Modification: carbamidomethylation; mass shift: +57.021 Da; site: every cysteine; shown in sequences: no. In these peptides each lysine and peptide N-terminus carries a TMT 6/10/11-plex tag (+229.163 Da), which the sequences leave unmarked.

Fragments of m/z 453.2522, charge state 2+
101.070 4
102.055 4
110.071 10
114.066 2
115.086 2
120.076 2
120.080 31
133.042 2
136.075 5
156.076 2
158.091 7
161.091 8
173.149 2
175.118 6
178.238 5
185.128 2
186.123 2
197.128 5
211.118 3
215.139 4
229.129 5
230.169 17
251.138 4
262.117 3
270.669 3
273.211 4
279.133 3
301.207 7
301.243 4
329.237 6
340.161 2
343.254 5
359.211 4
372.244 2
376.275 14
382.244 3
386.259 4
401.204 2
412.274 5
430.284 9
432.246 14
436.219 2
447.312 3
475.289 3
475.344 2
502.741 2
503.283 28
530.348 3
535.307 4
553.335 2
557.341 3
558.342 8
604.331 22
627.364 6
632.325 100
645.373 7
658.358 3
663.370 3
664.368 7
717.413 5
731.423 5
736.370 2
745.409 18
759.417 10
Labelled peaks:
ion	m/z
y2	161.091
b1	301.207
b2	432.246
b3	503.283
b4	632.325
b5	745.409
a1	273.211
a3	475.289
a4	604.331
a5	717.413
Imm-E	102.055
whole tag	230.169
Best candidate: AMAELAA
ID confidence: moderate, 80%
Could also be: anything else (very weak, 20%)
Measured neutral mass: 904.490 Da

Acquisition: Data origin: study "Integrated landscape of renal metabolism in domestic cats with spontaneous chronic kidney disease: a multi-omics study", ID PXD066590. Sample source (organism): Felis catus. Experimental condition: material: kidney cortex. Digestion: trypsin. The instrument in this experiment was Orbitrap Fusion Lumos.